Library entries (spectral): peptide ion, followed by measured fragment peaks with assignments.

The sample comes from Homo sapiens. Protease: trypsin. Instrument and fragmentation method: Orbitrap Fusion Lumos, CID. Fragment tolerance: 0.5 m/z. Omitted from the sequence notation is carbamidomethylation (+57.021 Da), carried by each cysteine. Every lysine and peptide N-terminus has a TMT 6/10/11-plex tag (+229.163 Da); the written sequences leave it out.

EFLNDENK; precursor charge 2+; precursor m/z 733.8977
230.27 ; intensité 12,
359.09 ; intensité 20,
376.27 ; intensité 12 "y1",
435.22 ; intensité 10,
478.21 ; intensité 9 "a2",
489.77 ; intensité 9,
490.64 ; intensité 16,
506.26 ; intensité 17 "b2",
591.77 ; intensité 17,
601.47 ; intensité 15 "b3-H2O or y3-H2O",
616.12 ; intensité 11,
618.68 ; intensité 9,
619.44 ; intensité 70 "y3 or b3",
629.34 ; intensité 9,
633.24 ; intensité 8,
635.91 ; intensité 10,
643.27 ; intensité 9,
646.25 ; intensité 6,
655.36 ; intensité 8,
655.97 ; intensité 21,
680.14 ; intensité 37,
685.91 ; intensité 11,
695.24 ; intensité 14,
698.43 ; intensité 12,
700.98 ; intensité 13,
702.00 ; intensité 91,
703.02 ; intensité 15,
703.99 ; intensité 30,
710.47 ; intensité 6,
712.36 ; intensité 40,
713.63 ; intensité 22,
715.17 ; intensité 20,
715.91 ; intensité 17,
717.02 ; intensité 11,
717.80 ; intensité 13,
719.07 ; intensité 36,
722.51 ; intensité 6,
723.54 ; intensité 14,
725.08 ; intensité 100 "precursor-H2O 2+",
726.10 ; intensité 8,
804.18 ; intensité 7,
822.62 ; intensité 7,
831.17 ; intensité 8,
840.45 ; intensité 7,
842.51 ; intensité 7,
848.46 ; intensité 79 "y5",
849.54 ; intensité 12 "y5 isotope",
863.42 ; intensité 8,
902.11 ; intensité 6,
919.96 ; intensité 7,
925.63 ; intensité 10,
927.69 ; intensité 10,
948.00 ; intensité 7,
961.68 ; intensité 13 "y6",
973.75 ; intensité 12,
977.39 ; intensité 15 "b6",
1065.49 ; intensité 9,
1092.60 ; intensité 8,
1108.47 ; intensité 25 "y7",
1109.50 ; intensité 11 "y7 isotope",
1308.82 ; intensité 21,
1309.73 ; intensité 40,
1310.61 ; intensité 17,
1312.67 ; intensité 13
Match confidence: 0.99

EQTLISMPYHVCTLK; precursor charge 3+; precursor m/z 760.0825
376.33 ; intensité 16 "y1",
398.18 ; intensité 5,
442.43 ; intensité 8,
451.17 ; intensité 5,
489.36 ; intensité 14 "y2",
493.92 ; intensité 25 "y6 2+",
588.38 ; intensité 8 "b3",
590.48 ; intensité 17 "y3",
624.02 ; intensité 34 "y8 2+",
689.69 ; intensité 4,
701.51 ; intensité 46 "b4",
702.46 ; intensité 6 "b4 isotope",
715.61 ; intensité 100 "b10 2+",
716.39 ; intensité 10,
723.97 ; intensité 21 "y10-H2O 2+",
724.73 ; intensité 5,
732.62 ; intensité 9,
733.39 ; intensité 11,
745.60 ; intensité 5,
748.41 ; intensité 6,
749.34 ; intensité 4,
750.46 ; intensité 80 "y4",
751.49 ; intensité 27 "y4 isotope",
754.08 ; intensité 4,
765.11 ; intensité 10 "b11 2+",
797.48 ; intensité 5 "b5-NH3",
814.57 ; intensité 19 "b5",
815.47 ; intensité 6 "b5 isotope",
831.13 ; intensité 5,
845.13 ; intensité 21 "b12 2+",
846.16 ; intensité 5,
849.50 ; intensité 55 "y5",
850.52 ; intensité 28 "y5 isotope",
855.35 ; intensité 6,
857.61 ; intensité 5,
883.50 ; intensité 11 "b6-H2O",
884.51 ; intensité 6,
886.72 ; intensité 11,
895.61 ; intensité 6 "b13 2+",
896.67 ; intensité 6 "y13 2+",
901.53 ; intensité 16 "b6",
902.54 ; intensité 12,
929.84 ; intensité 5,
943.33 ; intensité 13,
952.28 ; intensité 13 "b14 2+",
986.55 ; intensité 13 "y6",
987.56 ; intensité 8 "y6 isotope",
991.02 ; intensité 5,
1014.54 ; intensité 20 "b7-H2O",
1015.56 ; intensité 14 "b7-H2O isotope",
1025.57 ; intensité 4,
1032.55 ; intensité 28 "b7",
1033.53 ; intensité 16 "b7 isotope",
1034.41 ; intensité 5,
1060.87 ; intensité 6,
1061.78 ; intensité 10,
1062.78 ; intensité 11,
1106.53 ; intensité 6,
1149.66 ; intensité 5 "y7",
1246.69 ; intensité 13 "y8",
1247.59 ; intensité 5 "y8 isotope",
1292.66 ; intensité 25 "b9",
1293.63 ; intensité 19 "b9 isotope",
1294.77 ; intensité 4
Match confidence: 0.99

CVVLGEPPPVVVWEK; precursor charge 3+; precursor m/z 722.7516
376.32 ; intensité 9 "y1",
391.23 ; intensité 2,
395.87 ; intensité 2,
444.94 ; intensité 2,
490.26 ; intensité 4,
491.19 ; intensité 2,
492.54 ; intensité 2,
505.35 ; intensité 14 "y2",
506.31 ; intensité 2 "y2 isotope",
514.15 ; intensité 1,
588.44 ; intensité 2 "b3",
589.47 ; intensité 5,
590.37 ; intensité 3,
592.00 ; intensité 4 "y8 2+",
604.46 ; intensité 1,
630.56 ; intensité 3 "b10-H2O 2+",
631.89 ; intensité 2,
638.65 ; intensité 1,
639.65 ; intensité 7,
640.60 ; intensité 100 "y9 2+",
641.62 ; intensité 7,
642.61 ; intensité 2,
658.14 ; intensité 1,
664.39 ; intensité 3,
671.25 ; intensité 1,
672.40 ; intensité 1,
673.39 ; intensité 2,
679.89 ; intensité 1,
689.11 ; intensité 25 "b11 2+",
689.96 ; intensité 5,
691.42 ; intensité 22 "y3",
692.38 ; intensité 7 "y3 isotope",
700.57 ; intensité 2,
701.26 ; intensité 3,
702.20 ; intensité 3,
705.03 ; intensité 3 "y10 2+",
711.44 ; intensité 2,
714.08 ; intensité 1,
729.78 ; intensité 1,
738.70 ; intensité 19 "b12 2+",
739.38 ; intensité 2,
758.43 ; intensité 3 "b5",
775.58 ; intensité 2,
776.55 ; intensité 1,
788.97 ; intensité 1,
790.47 ; intensité 9 "y4",
791.40 ; intensité 3 "y4 isotope",
793.21 ; intensité 1,
821.05 ; intensité 1,
831.72 ; intensité 7 "b13 2+",
887.48 ; intensité 58 "b6",
888.46 ; intensité 28 "b6 isotope",
889.43 ; intensité 5,
896.21 ; intensité 7 "b14 2+",
904.58 ; intensité 3,
905.44 ; intensité 2,
984.51 ; intensité 4 "b7",
1085.62 ; intensité 2 "y7",
1086.70 ; intensité 1,
1182.71 ; intensité 1 "y8",
1183.75 ; intensité 2,
1279.65 ; intensité 1,
1280.69 ; intensité 1,
1376.70 ; intensité 1
Match confidence: 0.99